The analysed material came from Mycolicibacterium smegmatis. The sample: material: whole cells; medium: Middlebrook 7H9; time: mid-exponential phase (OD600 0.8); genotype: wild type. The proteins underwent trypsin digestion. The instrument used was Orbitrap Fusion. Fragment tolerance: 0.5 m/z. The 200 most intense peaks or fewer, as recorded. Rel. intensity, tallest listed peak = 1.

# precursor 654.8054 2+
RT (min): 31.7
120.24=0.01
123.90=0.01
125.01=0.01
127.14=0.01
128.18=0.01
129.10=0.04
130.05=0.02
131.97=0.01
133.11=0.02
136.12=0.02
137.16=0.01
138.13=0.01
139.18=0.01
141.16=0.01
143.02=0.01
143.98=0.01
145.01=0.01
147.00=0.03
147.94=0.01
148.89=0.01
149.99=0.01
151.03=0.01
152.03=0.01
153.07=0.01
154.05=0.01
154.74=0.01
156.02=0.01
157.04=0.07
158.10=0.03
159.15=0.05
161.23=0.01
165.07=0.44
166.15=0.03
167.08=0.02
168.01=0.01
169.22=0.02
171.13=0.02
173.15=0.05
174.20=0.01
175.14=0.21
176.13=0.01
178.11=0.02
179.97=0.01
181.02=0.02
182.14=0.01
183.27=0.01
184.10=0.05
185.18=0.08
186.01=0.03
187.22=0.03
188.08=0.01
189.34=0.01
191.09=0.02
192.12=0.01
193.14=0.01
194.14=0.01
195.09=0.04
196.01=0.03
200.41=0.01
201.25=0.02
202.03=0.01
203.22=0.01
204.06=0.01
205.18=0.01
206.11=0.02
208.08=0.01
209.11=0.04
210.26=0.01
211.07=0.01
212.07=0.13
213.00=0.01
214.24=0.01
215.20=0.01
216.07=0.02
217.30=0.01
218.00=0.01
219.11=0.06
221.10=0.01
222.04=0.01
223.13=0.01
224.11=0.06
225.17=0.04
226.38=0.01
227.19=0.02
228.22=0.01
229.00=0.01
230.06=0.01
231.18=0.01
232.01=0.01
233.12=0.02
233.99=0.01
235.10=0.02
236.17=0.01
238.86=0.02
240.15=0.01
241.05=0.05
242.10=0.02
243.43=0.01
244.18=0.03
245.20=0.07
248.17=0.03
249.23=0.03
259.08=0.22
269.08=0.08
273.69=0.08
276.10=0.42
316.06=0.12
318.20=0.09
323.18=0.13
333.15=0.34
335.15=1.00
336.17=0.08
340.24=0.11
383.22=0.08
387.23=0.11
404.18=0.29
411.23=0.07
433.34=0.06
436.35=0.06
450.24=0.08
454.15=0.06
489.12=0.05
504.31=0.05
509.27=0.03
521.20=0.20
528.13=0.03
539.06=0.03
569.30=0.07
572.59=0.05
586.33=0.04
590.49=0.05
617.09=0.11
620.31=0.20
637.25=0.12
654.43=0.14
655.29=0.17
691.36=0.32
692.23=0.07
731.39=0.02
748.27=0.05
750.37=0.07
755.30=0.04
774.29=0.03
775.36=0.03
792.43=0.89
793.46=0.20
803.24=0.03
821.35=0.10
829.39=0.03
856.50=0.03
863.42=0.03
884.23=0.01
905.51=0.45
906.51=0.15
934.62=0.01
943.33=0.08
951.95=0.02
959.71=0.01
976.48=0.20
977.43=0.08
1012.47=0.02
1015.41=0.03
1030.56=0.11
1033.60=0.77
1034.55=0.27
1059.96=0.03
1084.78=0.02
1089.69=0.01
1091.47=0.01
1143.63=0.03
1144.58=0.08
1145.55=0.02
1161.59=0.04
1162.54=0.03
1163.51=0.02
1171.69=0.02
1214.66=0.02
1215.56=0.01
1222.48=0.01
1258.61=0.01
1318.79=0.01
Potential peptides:
  M(+15.99)QGAITAVADC(+57.02)R: 99%
Elemental formula: C51H89N17O19S2
Monoisotopic mass: 1307.5962 Da
Mass error: +0.0 ppm
Bonds covered: 11 of 11
Source protein: Delta3,5-delta2,4-dienoyl-CoA isomerase (MSMEG_6353, A0R5Y0)
Residues: 96-107
Taxon: Mycolicibacterium smegmatis
Residues whose order the peaks leave open: none
Matched peaks:
- y2+, 335.15
- y7+, 792.43
- y10+, 1033.60
- y8+, 905.51
- b2+, 276.10
- b3+, 333.15
- y6+, 691.36
- b4+, 404.18
- y10+ isotope, 1034.55
- b2-NH3+, 259.08
- y1+, 175.14
- y7+ isotope, 793.46
- y4+, 521.20
- y9+, 976.48
- y5+, 620.31
- y8+ isotope, 906.51
- b3-NH3+, 316.06
- b4-NH3+, 387.23
- y2-NH3+, 318.20
- y9+ isotope, 977.43
- y11-NH3+, 1144.58
- y3+, 450.24
- y6+ isotope, 692.23
- y1-H2O+, 157.04
- y11+, 1161.59
- y7-NH3+, 775.36
- a2+, 248.17
- y7-H2O+, 774.29
- y11+ isotope, 1162.54
- y11-H2O+, 1143.63
- y11-NH3+ isotope, 1145.55